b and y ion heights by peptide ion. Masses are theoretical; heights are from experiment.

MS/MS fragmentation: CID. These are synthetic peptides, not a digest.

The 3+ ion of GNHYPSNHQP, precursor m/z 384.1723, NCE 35
    518.223 : 100 <b9(2+)>
    495.231 : 35 <y4>
    328.643 : 33 <b6(2+)>
    285.127 : 20 <b5(2+)>
    340.162 : 18 <y6(2+)>
    454.194 : 17 <b8(2+)>
    582.263 : 16 <y5>
    116.071 : 12 <y1>
    472.194 : 11 <b4>
    490.223 : 5 <y8(2+)>
    309.131 : 4 <b3>
    547.244 : 3 <y9(2+)>
    244.129 : 2 <y2>
    248.119 : 2 <y4(2+)>
    291.635 : 2 <y5(2+)>
    421.693 : 2 <y7(2+)>
    172.072 : 1 <b2>
    656.279 : 1 <b6>
    679.316 : 1 <y6>

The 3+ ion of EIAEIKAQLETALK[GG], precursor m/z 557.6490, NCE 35
    614.867 : 100 <y10(2+)>
    546.325 : 73 <y4>
    714.906 : 50 <y12(2+)>
    261.156 : 38 <y1>
    374.240 : 36 <y2>
    679.388 : 22 <y11(2+)>
    675.367 : 14 <y5>
    445.277 : 11 <y3>
    243.134 : 9 <b2>
    788.451 : 9 <y6>
    705.896 : 7 <b13(2+)>
    314.171 : 6 <b3>
    649.354 : 5 <b12(2+)>
    394.729 : 4 <y6(2+)>
    442.248 : 4 <b8(2+)>
    443.214 : 3 <b4>
    273.666 : 2 <y4(2+)>
    338.187 : 2 <y5(2+)>
    458.759 : 2 <y7(2+)>
    494.277 : 2 <y8(2+)>
    684.393 : 2 <b6>
    771.448 : 2 <y13(2+)>
    378.219 : 1 <b7(2+)>
    613.835 : 1 <b11(2+)>
    755.430 : 1 <b7>
    883.488 : 1 <b8>

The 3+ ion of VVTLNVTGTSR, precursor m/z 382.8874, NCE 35
    420.220 : 100 <y4>
    199.144 : 94 <b2>
    527.319 : 81 <b5>
    474.759 : 69 <y9(2+)>
    261.138 : 50 <y5(2+)>
    521.268 : 50 <y5>
    626.387 : 44 <b6>
    300.192 : 25 <b3>
    175.119 : 12 <y1>
    182.103 : 12 <y3(2+)>
    310.672 : 12 <y6(2+)>
    363.199 : 12 <y3>
    367.693 : 12 <y7(2+)>
    210.614 : 6 <y4(2+)>
    262.151 : 6 <y2>

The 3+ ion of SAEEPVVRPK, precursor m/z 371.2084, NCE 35
    477.274 : 100 <y8(2+)>
    159.076 : 10 <b2>
    348.232 : 9 <y6(2+)>
    512.793 : 8 <y9(2+)>
    412.753 : 5 <y7(2+)>
    499.335 : 2 <y4>
    695.456 : 2 <y6>

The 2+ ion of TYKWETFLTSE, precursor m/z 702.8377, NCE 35
    1069.535 : 100 <b8>
    956.451 : 79 <b7>
    1170.583 : 72 <b9>
    629.311 : 59 <b10(2+)>
    1012.462 : 56 <y8>
    449.224 : 39 <y4>
    809.383 : 35 <b6>
    1140.557 : 35 <y9>
    596.293 : 33 <y5>
    336.140 : 32 <y3>
    235.092 : 26 <y2>
    579.293 : 25 <b4>
    585.795 : 25 <b9(2+)>
    652.314 : 21 <y10(2+)>
    570.782 : 17 <y9(2+)>
    826.383 : 15 <y7>
    393.213 : 13 <b3>
    1257.615 : 13 <b10>
    535.271 : 8 <b8(2+)>
    265.118 : 5 <b2>
    405.195 : 4 <b6(2+)>
    354.671 : 3 <b5(2+)>
    708.335 : 3 <b5>

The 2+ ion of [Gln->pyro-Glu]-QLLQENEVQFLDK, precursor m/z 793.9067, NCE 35
    522.292 : 100 <y4>
    650.351 : 96 <y5>
    937.463 : 83 <b8>
    625.307 : 76 <y10(2+)>
    838.394 : 68 <b7>
    1121.547 : 61 <y9>
    681.849 : 53 <y11(2+)>
    992.505 : 52 <y8>
    749.419 : 45 <y6>
    1212.589 : 42 <b10>
    1325.674 : 42 <b11>
    595.309 : 31 <b5>
    375.224 : 26 <y3>
    262.140 : 24 <y2>
    878.462 : 24 <y7>
    1065.521 : 22 <b9>
    466.266 : 16 <b4>
    1440.701 : 15 <b12>
    709.352 : 13 <b6>
    338.207 : 11 <b3>
    1249.606 : 3 <y10>
    738.391 : 2 <y12(2+)>
    439.735 : 1 <y7(2+)>

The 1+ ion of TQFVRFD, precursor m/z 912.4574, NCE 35
    632.352 : 100 <b5>
    779.420 : 84 <b6>
    377.182 : 17 <b3>
    683.351 : 13 <y5>
    476.250 : 7 <b4>
    536.283 : 4 <y4>
    437.214 : 3 <y3>
    811.410 : 3 <y6>

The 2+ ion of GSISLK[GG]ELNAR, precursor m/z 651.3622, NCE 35
    522.793 : 100 <y8(2+)>
    844.464 : 93 <y6>
    602.326 : 91 <y5>
    622.852 : 67 <y10(2+)>
    473.283 : 63 <y4>
    360.199 : 62 <y3>
    579.336 : 46 <y9(2+)>
    1044.580 : 37 <y8>
    700.399 : 36 <b6>
    942.525 : 35 <b8>
    458.261 : 34 <b5>
    957.548 : 32 <y7>
    422.735 : 31 <y6(2+)>
    829.441 : 24 <b7>
    479.277 : 23 <y7(2+)>
    1127.605 : 21 <b10>
    246.156 : 19 <y2>
    1056.568 : 19 <b9>
    528.788 : 13 <b9(2+)>
    564.306 : 13 <b10(2+)>
    258.145 : 12 <b3>
    345.177 : 10 <b4>
    471.766 : 6 <b8(2+)>
    415.224 : 5 <b7(2+)>
    301.666 : 3 <y5(2+)>
    350.703 : 3 <b6(2+)>

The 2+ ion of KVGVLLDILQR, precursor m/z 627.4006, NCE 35
    1026.631 : 100 <y9>
    870.541 : 87 <y7>
    529.346 : 60 <y4>
    757.457 : 57 <y6>
    1125.699 : 46 <y10>
    644.373 : 39 <y5>
    725.456 : 36 <b7>
    610.429 : 27 <b6>
    384.261 : 14 <b4>
    497.345 : 14 <b5>
    416.262 : 11 <y3>
    969.609 : 9 <y8>
    951.624 : 8 <b9>
    838.540 : 7 <b8>
    1079.682 : 7 <b10>
    303.178 : 6 <y2>
    563.353 : 5 <y10(2+)>
    228.171 : 4 <b2>
    285.192 : 2 <b3>
    513.819 : 1 <y9(2+)>

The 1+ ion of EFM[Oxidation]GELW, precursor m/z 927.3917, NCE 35
    723.302 : 100 <b6>
    610.218 : 27 <b5>
    447.224 : 13 <y3>
    651.281 : 13 <y5>
    424.154 : 4 <b3>
    481.175 : 3 <b4>
    318.181 : 2 <y2>
    504.245 : 2 <y4>

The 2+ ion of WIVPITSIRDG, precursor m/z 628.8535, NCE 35
    858.468 : 100 <y8>
    300.171 : 31 <b2>
    957.536 : 22 <y9>
    399.239 : 20 <b3>
    479.272 : 16 <y9(2+)>
    429.738 : 4 <y8(2+)>
    547.283 : 3 <y5>
    591.338 : 3 <b10(2+)>
    648.331 : 3 <y6>
    347.167 : 2 <y3>
    609.376 : 2 <b5>
    460.251 : 1 <y4>
    533.824 : 1 <b9(2+)>
    761.415 : 1 <y7>

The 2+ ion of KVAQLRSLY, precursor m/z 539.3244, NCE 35
    850.478 : 100 <y7>
    949.547 : 48 <y8>
    448.787 : 42 <b8(2+)>
    651.382 : 20 <y5>
    779.441 : 17 <y6>
    425.743 : 8 <y7(2+)>
    228.171 : 6 <b2>
    392.245 : 5 <b7(2+)>
    696.452 : 5 <b6>
    182.081 : 4 <y1>
    896.568 : 4 <b8>
    299.208 : 3 <b3>
    427.266 : 3 <b4>
    295.165 : 2 <y2>
    348.729 : 2 <b6(2+)>
    382.197 : 2 <y3>
    783.484 : 2 <b7>

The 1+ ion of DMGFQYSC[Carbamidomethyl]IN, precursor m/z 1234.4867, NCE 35
    1102.433 : 100 <b9>
    989.349 : 24 <b8>
    742.286 : 18 <b6>
    829.319 : 13 <b7>
    656.271 : 8 <y5>
    784.329 : 8 <y6>
    988.419 : 7 <y8>
    579.223 : 3 <b5>
    931.398 : 2 <y7>
    1119.460 : 2 <y9>
    493.208 : 1 <y4>